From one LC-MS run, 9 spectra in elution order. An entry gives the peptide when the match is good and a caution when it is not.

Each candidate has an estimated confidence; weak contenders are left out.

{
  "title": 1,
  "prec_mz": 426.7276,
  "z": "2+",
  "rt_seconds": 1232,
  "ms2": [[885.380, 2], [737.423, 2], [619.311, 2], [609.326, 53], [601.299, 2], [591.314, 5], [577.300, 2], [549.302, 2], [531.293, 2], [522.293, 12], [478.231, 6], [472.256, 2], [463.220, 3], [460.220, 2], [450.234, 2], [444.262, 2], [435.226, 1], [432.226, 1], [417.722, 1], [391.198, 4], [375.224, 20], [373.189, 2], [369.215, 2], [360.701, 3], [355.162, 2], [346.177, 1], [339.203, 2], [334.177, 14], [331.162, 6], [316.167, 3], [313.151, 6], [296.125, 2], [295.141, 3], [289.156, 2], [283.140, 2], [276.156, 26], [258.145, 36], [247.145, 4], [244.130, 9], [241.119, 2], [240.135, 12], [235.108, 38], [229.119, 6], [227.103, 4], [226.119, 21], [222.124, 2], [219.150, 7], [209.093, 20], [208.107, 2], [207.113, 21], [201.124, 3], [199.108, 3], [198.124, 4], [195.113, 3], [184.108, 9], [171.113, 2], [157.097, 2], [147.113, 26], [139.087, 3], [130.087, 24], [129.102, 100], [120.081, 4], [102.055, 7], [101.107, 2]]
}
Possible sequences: no confident match
Precursor neutral mass: 851.441 Da

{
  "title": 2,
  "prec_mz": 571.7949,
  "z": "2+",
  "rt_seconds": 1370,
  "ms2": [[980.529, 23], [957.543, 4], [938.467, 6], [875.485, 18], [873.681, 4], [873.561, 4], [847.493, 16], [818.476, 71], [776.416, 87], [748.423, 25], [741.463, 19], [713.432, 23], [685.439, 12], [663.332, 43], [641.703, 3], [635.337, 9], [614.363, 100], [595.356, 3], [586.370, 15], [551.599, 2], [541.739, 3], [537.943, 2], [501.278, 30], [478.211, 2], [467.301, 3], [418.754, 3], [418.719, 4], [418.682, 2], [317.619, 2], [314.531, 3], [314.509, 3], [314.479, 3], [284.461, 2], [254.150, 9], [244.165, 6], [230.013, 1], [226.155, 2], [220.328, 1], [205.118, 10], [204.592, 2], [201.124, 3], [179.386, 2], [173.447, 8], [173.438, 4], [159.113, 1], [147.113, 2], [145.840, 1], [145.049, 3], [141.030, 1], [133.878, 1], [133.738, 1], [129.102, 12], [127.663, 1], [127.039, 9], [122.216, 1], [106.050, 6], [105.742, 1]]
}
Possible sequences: unidentified
Precursor neutral mass: 1141.575 Da

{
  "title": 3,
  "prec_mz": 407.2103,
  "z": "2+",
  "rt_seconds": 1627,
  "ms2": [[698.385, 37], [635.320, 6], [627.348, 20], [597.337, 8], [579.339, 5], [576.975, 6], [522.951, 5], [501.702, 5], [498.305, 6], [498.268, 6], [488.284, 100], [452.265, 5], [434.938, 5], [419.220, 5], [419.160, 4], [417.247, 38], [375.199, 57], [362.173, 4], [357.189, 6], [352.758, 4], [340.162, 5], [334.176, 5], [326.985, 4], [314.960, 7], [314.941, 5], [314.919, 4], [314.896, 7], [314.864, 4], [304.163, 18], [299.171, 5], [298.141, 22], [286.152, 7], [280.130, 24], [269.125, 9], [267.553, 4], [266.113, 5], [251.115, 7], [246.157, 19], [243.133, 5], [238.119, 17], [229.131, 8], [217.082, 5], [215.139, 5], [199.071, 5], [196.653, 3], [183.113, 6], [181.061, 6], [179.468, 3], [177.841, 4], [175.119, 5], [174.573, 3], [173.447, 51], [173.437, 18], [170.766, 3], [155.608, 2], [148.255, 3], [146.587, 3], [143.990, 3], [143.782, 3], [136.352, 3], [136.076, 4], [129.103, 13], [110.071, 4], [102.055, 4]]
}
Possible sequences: unassigned
Precursor neutral mass: 812.406 Da

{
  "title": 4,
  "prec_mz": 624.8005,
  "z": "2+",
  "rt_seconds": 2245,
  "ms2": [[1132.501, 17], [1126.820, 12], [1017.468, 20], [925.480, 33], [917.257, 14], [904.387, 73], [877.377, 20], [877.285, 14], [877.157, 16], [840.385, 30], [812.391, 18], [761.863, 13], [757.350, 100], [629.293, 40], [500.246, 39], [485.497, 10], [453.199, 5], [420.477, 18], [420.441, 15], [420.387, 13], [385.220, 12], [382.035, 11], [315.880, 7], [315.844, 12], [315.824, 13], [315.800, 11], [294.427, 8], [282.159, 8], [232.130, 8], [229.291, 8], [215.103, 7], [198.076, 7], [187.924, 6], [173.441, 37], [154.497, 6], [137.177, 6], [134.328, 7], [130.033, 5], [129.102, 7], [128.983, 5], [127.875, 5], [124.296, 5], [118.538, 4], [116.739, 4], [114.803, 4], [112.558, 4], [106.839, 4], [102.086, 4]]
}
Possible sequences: no confident match
Precursor neutral mass: 1247.586 Da

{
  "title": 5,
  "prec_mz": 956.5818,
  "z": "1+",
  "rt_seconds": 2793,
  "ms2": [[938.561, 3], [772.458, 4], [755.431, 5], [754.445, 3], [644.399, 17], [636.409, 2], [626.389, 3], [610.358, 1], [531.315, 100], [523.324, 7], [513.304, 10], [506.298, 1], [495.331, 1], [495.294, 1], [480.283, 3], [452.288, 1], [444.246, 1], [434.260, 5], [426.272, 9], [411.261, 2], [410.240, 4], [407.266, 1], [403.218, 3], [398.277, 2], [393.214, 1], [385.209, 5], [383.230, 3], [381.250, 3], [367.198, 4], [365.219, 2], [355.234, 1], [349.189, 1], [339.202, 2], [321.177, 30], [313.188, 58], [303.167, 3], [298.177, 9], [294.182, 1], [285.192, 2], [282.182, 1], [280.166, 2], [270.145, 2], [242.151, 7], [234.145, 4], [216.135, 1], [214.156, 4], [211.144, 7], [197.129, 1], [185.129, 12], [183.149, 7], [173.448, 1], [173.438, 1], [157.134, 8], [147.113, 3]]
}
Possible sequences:
  GLAALSPLSK (very likely)
Mods: none | Monoisotopic mass: 955.5702 Da | Precursor error: +4.5 ppm | Taxon: Homo sapiens | Precursor neutral mass: 955.575 Da
Assignments: y_5 (531.315), b_4 (313.188), y_6 (644.399), LA internal (185.129), b_6 (513.304), LSP internal (298.177), b_5 (426.272), LA-CO internal (157.134), PL-CO internal (183.149), b_3 (242.151), PL internal (211.144), SPLS internal (385.209), a_3 (214.156), y_2 (234.145), y_6-H2O (626.389), p-H2O (938.561), y_1 (147.113), a_5 (398.277), LSPL internal (411.261), LSP-H2O internal (280.166), a_4 (285.192), b_6-H2O (495.294), b_7 (610.358), y_2-H2O (216.135)

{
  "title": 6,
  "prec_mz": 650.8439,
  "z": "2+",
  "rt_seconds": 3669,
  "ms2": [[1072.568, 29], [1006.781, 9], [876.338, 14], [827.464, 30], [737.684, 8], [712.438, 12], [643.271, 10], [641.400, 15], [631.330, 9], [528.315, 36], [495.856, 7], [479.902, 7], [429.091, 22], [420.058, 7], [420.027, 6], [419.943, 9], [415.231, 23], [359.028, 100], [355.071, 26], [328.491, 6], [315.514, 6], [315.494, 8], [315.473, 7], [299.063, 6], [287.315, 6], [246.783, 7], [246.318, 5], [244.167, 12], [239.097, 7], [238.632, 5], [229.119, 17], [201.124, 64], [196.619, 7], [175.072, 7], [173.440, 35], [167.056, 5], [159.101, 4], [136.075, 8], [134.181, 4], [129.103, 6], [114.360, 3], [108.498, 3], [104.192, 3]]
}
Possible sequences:
  DLSSADAILGNPK (near certain)
Mods: none | Monoisotopic mass: 1299.6670 Da | Precursor error: +4.8 ppm | Taxon: Bos taurus | Precursor neutral mass: 1299.673 Da
Assignments: a_2 (201.124), y_5 (528.315), y_8 (827.464), y_11 (1072.568), y_4 (415.231), b_2 (229.119), y_6 (641.400), y_2 (244.167), y_7 (712.438), y_1-H2O (129.103)

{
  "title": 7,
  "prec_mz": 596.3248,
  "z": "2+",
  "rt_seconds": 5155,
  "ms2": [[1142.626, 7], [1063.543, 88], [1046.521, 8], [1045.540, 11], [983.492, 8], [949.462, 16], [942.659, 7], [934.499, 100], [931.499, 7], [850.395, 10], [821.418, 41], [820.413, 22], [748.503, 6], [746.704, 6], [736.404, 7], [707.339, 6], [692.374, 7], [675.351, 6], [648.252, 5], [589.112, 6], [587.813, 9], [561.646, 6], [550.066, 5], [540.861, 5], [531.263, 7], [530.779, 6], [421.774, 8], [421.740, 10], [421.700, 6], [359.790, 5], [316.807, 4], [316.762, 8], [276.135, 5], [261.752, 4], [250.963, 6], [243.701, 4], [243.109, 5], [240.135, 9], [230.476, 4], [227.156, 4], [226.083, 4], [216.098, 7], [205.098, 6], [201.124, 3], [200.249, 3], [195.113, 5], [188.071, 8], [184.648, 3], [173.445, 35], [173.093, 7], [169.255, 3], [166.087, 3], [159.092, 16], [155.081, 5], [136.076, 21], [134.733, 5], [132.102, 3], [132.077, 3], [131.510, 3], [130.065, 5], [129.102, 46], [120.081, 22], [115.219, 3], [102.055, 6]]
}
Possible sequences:
  KEIERFQEI (near certain)
Mods: none | Monoisotopic mass: 1190.6295 Da | Precursor error: +4.6 ppm | Taxon: Homo sapiens | Precursor neutral mass: 1190.635 Da
Assignments: y_7 (934.499), y_8 (1063.543), y_6 (821.418), Imm-F (120.081), y_8-H2O (1045.540), p-NH3 2+ (587.813), b_2-H2O (240.135), y_8-NH3 (1046.521), b_7 (931.499), y_5 (692.374), y_5-NH3 (675.351), Imm-E (102.055), b_8 2+ (530.779), FQ internal (276.135), y_1 (132.102)

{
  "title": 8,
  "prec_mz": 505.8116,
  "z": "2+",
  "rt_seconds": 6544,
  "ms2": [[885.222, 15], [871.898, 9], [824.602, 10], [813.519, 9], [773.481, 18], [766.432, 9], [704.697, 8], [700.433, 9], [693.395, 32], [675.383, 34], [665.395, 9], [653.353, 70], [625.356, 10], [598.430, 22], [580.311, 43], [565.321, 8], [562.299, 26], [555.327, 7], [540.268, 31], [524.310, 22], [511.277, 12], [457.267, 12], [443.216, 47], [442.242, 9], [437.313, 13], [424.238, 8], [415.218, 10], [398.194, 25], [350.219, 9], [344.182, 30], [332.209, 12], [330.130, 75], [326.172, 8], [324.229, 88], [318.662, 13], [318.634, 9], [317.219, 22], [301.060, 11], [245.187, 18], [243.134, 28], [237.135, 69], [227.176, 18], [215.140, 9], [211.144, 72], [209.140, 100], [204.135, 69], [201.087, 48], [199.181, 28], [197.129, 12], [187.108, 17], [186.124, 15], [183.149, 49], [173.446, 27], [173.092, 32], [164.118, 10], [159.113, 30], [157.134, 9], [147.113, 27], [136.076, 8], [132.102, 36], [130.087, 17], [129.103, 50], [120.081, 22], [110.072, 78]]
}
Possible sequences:
  AEEIPILII (near certain)
Mods: none | Monoisotopic mass: 1009.6059 Da | Precursor error: +2.7 ppm | Taxon: Homo sapiens | Precursor neutral mass: 1009.609 Da
Assignments: IPI internal (324.229), b_3 (330.130), b_6 (653.353), b_2 (201.087), b_4 (443.216), y_1 (132.102), a_2 (173.092), b_5 (540.268), y_2 (245.187), y_2-H2O (227.176), IPIL internal (437.313), a_6 (625.356), a_4 (415.218), b_7 (766.432)
Likely interfering peptide: HVIETLIGK [z=2] - y_1 (147.113), y_2 (204.135), b_2 (237.135), y_3 (317.219), b_3 (350.219), b_5 (580.311), b_6 (693.395), y_7 (773.481)

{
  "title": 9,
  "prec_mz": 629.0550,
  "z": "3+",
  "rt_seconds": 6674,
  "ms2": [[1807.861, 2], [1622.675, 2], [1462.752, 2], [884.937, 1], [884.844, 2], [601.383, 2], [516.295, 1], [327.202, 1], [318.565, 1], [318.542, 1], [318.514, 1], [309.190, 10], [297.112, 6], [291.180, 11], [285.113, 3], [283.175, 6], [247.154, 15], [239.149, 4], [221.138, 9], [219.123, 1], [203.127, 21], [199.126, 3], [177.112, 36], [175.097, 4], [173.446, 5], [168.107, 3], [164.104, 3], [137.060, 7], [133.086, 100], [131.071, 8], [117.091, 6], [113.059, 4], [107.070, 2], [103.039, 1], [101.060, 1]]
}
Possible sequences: unidentified
Precursor neutral mass: 1884.143 Da

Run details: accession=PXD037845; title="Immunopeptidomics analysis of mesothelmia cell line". The material is from Homo sapiens. Prep note: protease digestion skipped. Instrument for these spectra: Orbitrap Fusion.